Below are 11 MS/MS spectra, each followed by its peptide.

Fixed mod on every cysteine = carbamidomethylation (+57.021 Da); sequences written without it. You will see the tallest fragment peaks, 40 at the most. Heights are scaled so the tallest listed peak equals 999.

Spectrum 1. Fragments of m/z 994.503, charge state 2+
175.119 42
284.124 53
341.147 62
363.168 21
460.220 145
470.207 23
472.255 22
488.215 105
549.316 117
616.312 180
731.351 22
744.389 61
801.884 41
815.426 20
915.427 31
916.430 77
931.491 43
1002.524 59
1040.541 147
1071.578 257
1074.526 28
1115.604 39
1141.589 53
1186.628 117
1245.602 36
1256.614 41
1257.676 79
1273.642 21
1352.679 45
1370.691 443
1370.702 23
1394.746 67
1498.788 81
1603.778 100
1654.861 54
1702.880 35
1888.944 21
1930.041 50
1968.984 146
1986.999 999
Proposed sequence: YGLPYHAALASVTTAPAER
Certainty: highly likely, 90%
PTMs: none | Theoretical neutral mass: 1987.0163 Da | Neutral mass: 1986.991 Da | Stretches of unproven order: Y1-L3, P4-Y5, S11-A15, P16-E18
Interpreted peaks:
- 175.119: y1
- 472.255: y4
- 731.351: b6
- 931.491: y9
- 1002.524: y10
- 1115.604: y11
- 1186.628: y12
- 1257.676: y13
- 1394.746: y14
- 1498.788: b15-H2O
- 1654.861: y16

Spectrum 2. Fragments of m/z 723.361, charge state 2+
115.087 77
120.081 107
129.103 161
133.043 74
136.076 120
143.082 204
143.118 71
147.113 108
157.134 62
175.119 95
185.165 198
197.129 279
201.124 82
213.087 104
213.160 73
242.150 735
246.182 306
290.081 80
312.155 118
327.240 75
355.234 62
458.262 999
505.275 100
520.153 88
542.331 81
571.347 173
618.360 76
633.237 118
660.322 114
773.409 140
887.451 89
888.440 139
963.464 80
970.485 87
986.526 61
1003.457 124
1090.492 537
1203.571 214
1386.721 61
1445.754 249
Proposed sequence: AVCEVNLGNQWR
Certainty: highly likely, 90%
PTMs: only the fixed ones | Theoretical neutral mass: 1444.6881 Da | Neutral mass: 1444.707 Da | Stretches of unproven order: A1-E4, G8-W11
Interpreted peaks:
- 133.043: imm C(cam)
- 143.118: a2
- 175.119: y1
- 660.322: y5
- 773.409: y6
- 887.451: y7
- 986.526: y8
Probable co-eluting peptide: AAVISDDSDIPDVK, charge 2, m/z 722.86; its peaks: b2 143.082, y1 147.113, b3 242.150, y2 246.182, b4 355.234, y4 458.262, y5 571.347, y8 888.440, y9 1003.457, y10 1090.492, y11 1203.571

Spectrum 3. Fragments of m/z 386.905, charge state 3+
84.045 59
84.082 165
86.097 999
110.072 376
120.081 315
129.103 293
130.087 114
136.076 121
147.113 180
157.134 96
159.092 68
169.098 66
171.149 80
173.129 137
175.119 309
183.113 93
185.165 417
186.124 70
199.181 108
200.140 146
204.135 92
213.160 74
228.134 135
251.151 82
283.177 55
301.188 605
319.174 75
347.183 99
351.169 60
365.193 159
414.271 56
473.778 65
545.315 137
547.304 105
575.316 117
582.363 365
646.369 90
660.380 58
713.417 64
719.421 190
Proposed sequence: VINLHPALPGK
Certainty: almost certain, 99%
PTMs: none | Theoretical neutral mass: 1157.6921 Da | Neutral mass: 1157.693 Da | Stretches of unproven order: V1-I2, N3-L4, P6-A7
Interpreted peaks:
- 84.082: imm K-NH3
- 86.097: imm L/I
- 110.072: imm H
- 129.103: y1-H2O
- 130.087: y1-NH3
- 147.113: y1
- 169.098: int PA
- 185.165: a2
- 186.124: y2-H2O
- 200.140: int IN-CO
- 204.135: y2
- 213.160: b2
- 228.134: int IN
- 251.151: int LH
- 283.177: y3-H2O
- 301.188: y3
- 365.193: int NLH
- 414.271: y4
- 473.778: y9(2+)
- 582.363: y6
- 719.421: y7

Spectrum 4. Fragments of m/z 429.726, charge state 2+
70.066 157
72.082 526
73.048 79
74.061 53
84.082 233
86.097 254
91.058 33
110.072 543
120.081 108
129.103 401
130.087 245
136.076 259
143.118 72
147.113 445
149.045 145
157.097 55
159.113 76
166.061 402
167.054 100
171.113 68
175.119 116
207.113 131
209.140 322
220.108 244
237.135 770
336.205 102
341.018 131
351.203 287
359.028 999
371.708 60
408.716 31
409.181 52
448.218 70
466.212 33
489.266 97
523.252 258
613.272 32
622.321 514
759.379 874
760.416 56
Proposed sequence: VHVGDGFK
Certainty: almost certain, 99%
PTMs: none | Theoretical neutral mass: 857.4396 Da | Neutral mass: 857.437 Da | Stretches of unproven order: G4-D5, G6-F7
Interpreted peaks:
- 72.082: imm V
- 84.082: imm K-NH3
- 110.072: imm H
- 120.081: imm F
- 129.103: y1-H2O
- 130.087: y1-NH3
- 147.113: y1
- 157.097: int VG
- 209.140: a2
- 237.135: b2
- 336.205: b3
- 351.203: y3
- 409.181: int HVGD
- 448.218: y4-H2O
- 523.252: y5
- 622.321: y6
- 759.379: y7

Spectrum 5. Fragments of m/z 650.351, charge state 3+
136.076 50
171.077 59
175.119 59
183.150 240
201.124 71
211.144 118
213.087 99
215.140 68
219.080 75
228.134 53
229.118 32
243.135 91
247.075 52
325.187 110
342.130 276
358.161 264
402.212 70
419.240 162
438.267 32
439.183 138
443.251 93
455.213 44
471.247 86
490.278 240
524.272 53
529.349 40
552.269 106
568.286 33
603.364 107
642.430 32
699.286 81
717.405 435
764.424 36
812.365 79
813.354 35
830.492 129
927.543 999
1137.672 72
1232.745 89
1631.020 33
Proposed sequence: IEDIPDEPIPLNLAPFR
Certainty: almost certain, 99%
PTMs: none | Theoretical neutral mass: 1948.0306 Da | Neutral mass: 1948.031 Da | Stretches of unproven order: I1-E2, P5-E7, P8-I9, P15-F16
Interpreted peaks:
- 175.119: y1
- 183.150: int IP-CO
- 201.124: int DI-CO
- 211.144: int IP
- 213.087: int PD
- 215.140: a2
- 228.134: int LN
- 229.118: int DI
- 243.135: b2
- 325.187: int PLN
- 342.130: int PDE
- 358.161: b3
- 402.212: y3-NH3
- 419.240: y3
- 439.183: int PDEP
- 443.251: a4
- 455.213: int EDIP
- 471.247: b4
- 490.278: y4
- 552.269: int PDEPI
- 603.364: y5
- 717.405: y6
- 812.365: b7
- 830.492: y7
- 927.543: y8
- 1137.672: y10

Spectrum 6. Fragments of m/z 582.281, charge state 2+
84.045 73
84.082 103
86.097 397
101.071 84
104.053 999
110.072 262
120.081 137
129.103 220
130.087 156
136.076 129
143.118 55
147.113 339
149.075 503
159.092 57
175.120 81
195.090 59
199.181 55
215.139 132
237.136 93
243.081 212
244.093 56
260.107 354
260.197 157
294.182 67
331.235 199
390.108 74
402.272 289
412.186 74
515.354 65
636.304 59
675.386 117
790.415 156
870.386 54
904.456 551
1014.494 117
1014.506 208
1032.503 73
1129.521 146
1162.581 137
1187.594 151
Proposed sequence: MQNDCIAALK
Certainty: almost certain, 99%
PTMs: only the fixed ones | Theoretical neutral mass: 1162.5475 Da | Neutral mass: 1162.547 Da | Stretches of unproven order: M1-Q2
Interpreted peaks:
- 84.045: imm Q-NH3
- 84.082: imm K-NH3
- 86.097: imm L/I
- 101.071: imm Q
- 104.053: imm M
- 129.103: y1-H2O
- 130.087: y1-NH3
- 147.113: y1
- 243.081: b2-NH3
- 260.107: b2
- 260.197: y2
- 331.235: y3
- 390.108: int NDC
- 402.272: y4
- 515.354: y5
- 675.386: y6
- 790.415: y7
- 904.456: y8
- 1014.506: y9-H2O

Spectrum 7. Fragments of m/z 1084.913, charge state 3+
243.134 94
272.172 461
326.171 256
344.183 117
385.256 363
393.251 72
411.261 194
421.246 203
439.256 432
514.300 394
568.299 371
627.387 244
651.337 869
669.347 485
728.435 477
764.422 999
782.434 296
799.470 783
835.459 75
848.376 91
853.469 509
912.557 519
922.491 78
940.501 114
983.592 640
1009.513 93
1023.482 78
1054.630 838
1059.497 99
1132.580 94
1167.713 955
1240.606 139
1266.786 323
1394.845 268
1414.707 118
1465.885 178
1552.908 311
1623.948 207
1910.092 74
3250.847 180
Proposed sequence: (pyro)-QLTLETLASSSTQASQASAQVIAAIATIELPR
Certainty: almost certain, 99%
PTMs: cyclisation to pyroglutamate on the N-terminus | Theoretical neutral mass: 3251.7249 Da | Neutral mass: 3251.717 Da | Stretches of unproven order: Q1-T3, S10-Q13, S15-Q16, P31-R32
Interpreted peaks:
- 243.134: int LE
- 272.172: y2
- 326.171: b3
- 344.183: int TLE
- 385.256: y3
- 411.261: a4
- 421.246: b4-H2O
- 439.256: b4
- 514.300: y4
- 568.299: b5
- 627.387: y5
- 651.337: b6-H2O
- 669.347: b6
- 728.435: y6
- 764.422: b7-H2O
- 782.434: b7
- 799.470: y7
- 835.459: b8-H2O
- 853.469: b8
- 912.557: y8
- 922.491: b9-H2O
- 940.501: b9
- 983.592: y9
- 1009.513: b10-H2O
- 1054.630: y10
- 1167.713: y11
- 1266.786: y12
- 1394.845: y13
- 1414.707: b14
- 1465.885: y14
- 1552.908: y15
- 1623.948: y16
- 1910.092: y19

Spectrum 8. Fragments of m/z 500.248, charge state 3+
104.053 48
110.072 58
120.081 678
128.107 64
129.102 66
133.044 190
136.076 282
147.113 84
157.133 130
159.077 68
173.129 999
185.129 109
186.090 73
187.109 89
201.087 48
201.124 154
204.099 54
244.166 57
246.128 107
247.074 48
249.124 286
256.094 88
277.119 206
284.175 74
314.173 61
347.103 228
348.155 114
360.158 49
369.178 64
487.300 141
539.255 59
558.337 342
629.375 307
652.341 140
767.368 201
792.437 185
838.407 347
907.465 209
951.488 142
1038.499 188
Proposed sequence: FEALMDYAASRPK
Certainty: almost certain, 99%
PTMs: none | Theoretical neutral mass: 1497.7286 Da | Neutral mass: 1497.722 Da | Stretches of unproven order: F1-E2, S10-R11
Interpreted peaks:
- 104.053: imm M
- 120.081: imm F
- 129.102: y1-H2O
- 136.076: imm Y
- 147.113: y1
- 157.133: int AL-CO
- 159.077: int AS
- 185.129: int AL
- 201.087: int EA
- 244.166: y2
- 247.074: int MD
- 249.124: a2
- 277.119: b2
- 314.173: int EAL
- 348.155: b3
- 360.158: int LMD
- 487.300: y4
- 558.337: y5
- 629.375: y6
- 792.437: y7
- 907.465: y8
- 1038.499: y9

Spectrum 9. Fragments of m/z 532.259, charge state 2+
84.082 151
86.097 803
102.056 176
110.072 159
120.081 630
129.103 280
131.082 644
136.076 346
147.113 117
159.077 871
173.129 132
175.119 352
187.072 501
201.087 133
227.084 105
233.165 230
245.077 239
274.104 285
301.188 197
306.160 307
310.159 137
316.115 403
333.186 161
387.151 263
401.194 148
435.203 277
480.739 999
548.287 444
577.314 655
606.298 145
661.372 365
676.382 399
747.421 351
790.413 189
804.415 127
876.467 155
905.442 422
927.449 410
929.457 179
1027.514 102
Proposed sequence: SADELIEMR
Certainty: almost certain, 99%
PTMs: none | Theoretical neutral mass: 1062.5016 Da | Neutral mass: 1062.503 Da | Stretches of unproven order: S1-A2
Interpreted peaks:
- 86.097: imm L/I
- 102.056: imm E
- 131.082: a2
- 159.077: b2
- 175.119: y1
- 274.104: b3
- 306.160: y2
- 316.115: int ADE
- 435.203: y3
- 548.287: y4
- 661.372: y5
- 790.413: y6
- 905.442: y7

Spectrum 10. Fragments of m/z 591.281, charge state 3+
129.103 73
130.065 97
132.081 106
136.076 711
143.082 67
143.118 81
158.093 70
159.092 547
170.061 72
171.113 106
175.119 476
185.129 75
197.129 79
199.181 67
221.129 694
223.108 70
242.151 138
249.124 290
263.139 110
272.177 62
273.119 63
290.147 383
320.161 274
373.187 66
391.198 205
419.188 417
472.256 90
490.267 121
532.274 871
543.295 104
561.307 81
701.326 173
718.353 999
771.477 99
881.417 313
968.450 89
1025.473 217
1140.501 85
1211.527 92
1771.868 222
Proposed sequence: TFAAVAADGSYWLEDR
Certainty: almost certain, 99%
PTMs: none | Theoretical neutral mass: 1770.8213 Da | Neutral mass: 1770.821 Da | Stretches of unproven order: T1-F2
Interpreted peaks:
- 136.076: imm Y
- 143.082: int AA
- 143.118: int AV-CO
- 158.093: y1-NH3
- 159.092: imm W
- 171.113: int AV
- 175.119: y1
- 221.129: a2
- 242.151: int AAV
- 249.124: b2
- 273.119: y2-NH3
- 290.147: y2
- 320.161: b3
- 373.187: b4-H2O
- 391.198: b4
- 419.188: y3
- 472.256: b5-H2O
- 490.267: b5
- 532.274: y4
- 543.295: b6-H2O
- 561.307: b6
- 701.326: y5-NH3
- 718.353: y5
- 881.417: y6
- 968.450: y7
- 1025.473: y8
- 1140.501: y9
- 1211.527: y10

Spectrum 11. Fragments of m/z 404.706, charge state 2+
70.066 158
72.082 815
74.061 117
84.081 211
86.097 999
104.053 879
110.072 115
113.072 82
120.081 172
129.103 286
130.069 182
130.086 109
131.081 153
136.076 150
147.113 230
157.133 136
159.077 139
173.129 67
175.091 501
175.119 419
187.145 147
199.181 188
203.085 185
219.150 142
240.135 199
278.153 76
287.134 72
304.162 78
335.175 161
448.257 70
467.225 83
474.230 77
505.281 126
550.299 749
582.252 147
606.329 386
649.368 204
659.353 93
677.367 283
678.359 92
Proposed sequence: MATGLGMK
Certainty: almost certain, 99%
PTMs: none | Theoretical neutral mass: 807.3983 Da | Neutral mass: 807.397 Da | Stretches of unproven order: none
Interpreted peaks:
- 74.061: imm T
- 84.081: imm K-NH3
- 86.097: imm L/I
- 104.053: imm M
- 129.103: y1-H2O
- 130.086: y1-NH3
- 131.081: int TG-CO
- 147.113: y1
- 159.077: int TG
- 175.091: a2
- 203.085: b2
- 278.153: y2
- 335.175: y3
- 448.257: y4
- 505.281: y5
- 606.329: y6
- 659.353: y7-H2O
- 677.367: y7

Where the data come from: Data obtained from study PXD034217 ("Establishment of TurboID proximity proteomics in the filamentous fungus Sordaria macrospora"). organism=Sordaria macrospora. The protease used was trypsin. Mass spectrometer: Q Exactive HF. Fragment m/z values are singly charged equivalents where a charge could be assigned, and as recorded otherwise.